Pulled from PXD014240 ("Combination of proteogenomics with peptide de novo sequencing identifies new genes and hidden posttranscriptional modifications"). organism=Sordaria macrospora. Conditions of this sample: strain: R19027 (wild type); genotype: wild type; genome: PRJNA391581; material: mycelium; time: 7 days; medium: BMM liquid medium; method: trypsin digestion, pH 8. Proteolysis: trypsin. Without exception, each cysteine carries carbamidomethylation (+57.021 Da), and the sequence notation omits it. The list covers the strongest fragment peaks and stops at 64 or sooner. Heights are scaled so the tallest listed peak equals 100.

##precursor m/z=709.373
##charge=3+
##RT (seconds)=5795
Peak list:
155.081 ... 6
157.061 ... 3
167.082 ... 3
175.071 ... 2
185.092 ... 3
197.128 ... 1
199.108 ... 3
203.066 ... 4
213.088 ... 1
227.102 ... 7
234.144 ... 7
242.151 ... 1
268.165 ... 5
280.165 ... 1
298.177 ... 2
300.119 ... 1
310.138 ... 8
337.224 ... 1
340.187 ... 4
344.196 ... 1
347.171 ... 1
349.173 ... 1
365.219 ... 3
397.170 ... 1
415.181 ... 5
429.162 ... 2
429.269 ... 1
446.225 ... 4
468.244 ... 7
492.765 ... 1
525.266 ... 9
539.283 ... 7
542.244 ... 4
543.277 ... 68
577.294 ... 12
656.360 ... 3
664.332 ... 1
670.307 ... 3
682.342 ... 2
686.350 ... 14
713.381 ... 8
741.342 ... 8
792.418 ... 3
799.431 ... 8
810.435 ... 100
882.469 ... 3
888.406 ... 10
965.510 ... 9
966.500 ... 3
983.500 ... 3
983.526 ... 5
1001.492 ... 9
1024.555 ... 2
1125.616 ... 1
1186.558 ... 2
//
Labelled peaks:
234.144 → y2 +SK
349.173 → y3 +D
446.225 → y4 +P
543.277 → y5 +P
656.360 → y6 +L
713.381 → y7 +G
810.435 → y8 +P
1024.555 → y10 +TL
1125.616 → y11 +T
203.066 → b2 +SD
300.119 → b3 +P
429.162 → b4 +E
542.244 → b5 +L
670.307 → b6 +Q
741.342 → b7 +A
888.406 → b8 +F
1001.492 → b9 +L
525.266 → y5-H2O
792.418 → y8-H2O
1186.558 → b11-NH3
175.071 → a2
155.081 → int(PG)
185.092 → int(DP-CO)
199.108 → int(PE-CO)
213.088 → int(DP)
227.102 → int(PE)
242.151 → int(LQ)
268.165 → int(LPG)
310.138 → int(PPD)
340.187 → int(PEL)
347.171 → int(QAF)
365.219 → int(PGLP)
397.170 → int(PPDS)
429.269 → int(LTTL)
468.244 → int(PELQ)
539.283 → int(PELQA)
577.294 → int(PGLPPD)
686.350 → int(PELQAF)
Putative peptide: SDPELQAFLTTLPGLPPDSK 99%
Mods: none | Chemical formula: C96H152N22O32 | Calculated mass: 2125.0943 Da | Explained intensity: 86% | Bonds covered: 16 of 19 | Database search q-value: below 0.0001 | From protein: leucine--tRNA ligase (SMACR_02658, A0A8S9A836) | Position in protein: 338-357